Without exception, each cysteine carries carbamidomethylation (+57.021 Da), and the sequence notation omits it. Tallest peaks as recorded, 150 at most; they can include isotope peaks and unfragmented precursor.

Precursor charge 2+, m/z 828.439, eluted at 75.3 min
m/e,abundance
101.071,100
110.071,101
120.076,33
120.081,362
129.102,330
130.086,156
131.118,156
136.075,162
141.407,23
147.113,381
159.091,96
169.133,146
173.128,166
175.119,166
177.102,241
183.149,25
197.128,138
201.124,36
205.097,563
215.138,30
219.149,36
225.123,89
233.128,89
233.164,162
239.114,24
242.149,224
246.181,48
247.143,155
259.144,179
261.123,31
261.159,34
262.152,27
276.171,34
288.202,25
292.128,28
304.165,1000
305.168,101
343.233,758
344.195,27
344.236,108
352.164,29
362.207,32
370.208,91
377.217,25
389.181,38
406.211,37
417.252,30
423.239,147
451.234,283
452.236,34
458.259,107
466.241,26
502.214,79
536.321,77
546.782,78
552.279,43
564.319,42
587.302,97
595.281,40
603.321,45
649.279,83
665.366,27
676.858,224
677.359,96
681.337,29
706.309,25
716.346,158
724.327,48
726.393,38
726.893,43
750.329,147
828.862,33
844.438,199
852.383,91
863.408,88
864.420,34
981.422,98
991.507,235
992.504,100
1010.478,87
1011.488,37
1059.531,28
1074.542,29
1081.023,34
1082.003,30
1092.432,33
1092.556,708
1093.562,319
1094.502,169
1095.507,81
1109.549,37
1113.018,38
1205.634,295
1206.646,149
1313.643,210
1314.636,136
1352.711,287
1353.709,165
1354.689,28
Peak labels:
- 304.165: b3+
- 343.233: y3+
- 1092.556: y9+
- 205.097: b2+
- 147.113: y1+
- 120.081: F immonium
- 129.102: y1-H2O+
- 1093.562: y9+ iso1
- 1205.634: y10+
- 1352.711: y11+
- 451.234: b4+
- 177.102: a2+
- 991.507: y8+
- 676.858: y11++
- 1313.643: b11+
- 844.438: y7+
- 1353.709: y11+ iso1
- 233.164: int FI-CO
- 716.346: y6+
- 130.086: y1-NH3+
- 247.143: int FV
- 1206.646: y10+ iso1
- 423.239: a4+
- 169.133: int PV-CO
- 197.128: int PV
- 1314.636: b11+ iso1
- 344.236: y3+ iso1
- 458.259: y4+
- 305.168: b3+ iso1
- 992.504: y8+ iso1
- 587.302: y5+
- 677.359: y11++ iso1
- 502.214: int KEED
- 546.782: y9++
- 536.321: a5+
- 246.181: y2+
- 603.321: y10++
- 726.893: y12++ iso1
- 564.319: b5+
- 726.393: y12++
- 219.149: int FV-CO
- 452.236: b4+ iso1
- 261.159: int FI
- 276.171: a3+
- 362.207: int FIT
- 215.138: int IT
- 1074.542: y9-H2O+
- 665.366: b6+
- 344.195: int FIT-H2O
- 377.217: int TFK
Potential peptides: {"GFVFITFKEEDPVK": "99%"}
Elemental formula: C80H118N16O22
Theoretical neutral mass: 1654.8607 Da
Matched intensity: 73%
Cleavages seen: 12 of 13
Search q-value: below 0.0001
Protein match: Heterogeneous nuclear ribonucleoprotein A/B (Hnrnpab, Q99020)
Protein positions: 201-214
Taxon: Mus musculus
Observed mass: 1654.863 Da

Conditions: Taxon: Mus musculus. Recorded for this sample: material: brain lysate; extract: RNA pulldown eluate (biotin elution). Enzyme used for proteolysis: trypsin. Tandem mass spectra were obtained on Q Exactive HF.